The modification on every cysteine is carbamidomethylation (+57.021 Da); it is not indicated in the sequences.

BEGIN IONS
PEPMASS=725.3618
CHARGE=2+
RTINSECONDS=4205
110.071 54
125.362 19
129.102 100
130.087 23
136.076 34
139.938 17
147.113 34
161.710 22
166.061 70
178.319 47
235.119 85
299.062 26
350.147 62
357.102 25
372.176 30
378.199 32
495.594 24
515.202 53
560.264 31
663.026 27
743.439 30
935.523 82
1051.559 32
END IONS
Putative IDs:
- (+27.99)-HPHDPSFLLSGSK	doubtful
Ion assignments:
| m/z | ion |
|---|---|
| 147.113 | y1 +K |
| 378.199 | y4 +SGS |
| 935.523 | y9 |
| 166.061 | b1 +(+27.99)-H |
| 515.202 | b4 +PHD |
| 350.147 | b6²⁺ +PS |
| 129.102 | y1-H2O |
| 130.087 | y1-NH3 |
| 235.119 | a2 |
| 372.176 | a3 |
| 110.071 | imm(H) |

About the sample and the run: Sample origin: Homo sapiens. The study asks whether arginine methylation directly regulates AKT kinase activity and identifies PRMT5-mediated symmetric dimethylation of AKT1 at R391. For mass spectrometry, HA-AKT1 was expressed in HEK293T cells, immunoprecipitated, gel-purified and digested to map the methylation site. Sample conditions: strain: HEK293T; material: cells; genotype: HA-AKT1 overexpression; time: 48 h post transfection; extract: HA immunoprecipitation, AKT1 gel band. Protease: trypsin. Note that the data were acquired on Orbitrap Fusion Lumos with HCD fragmentation.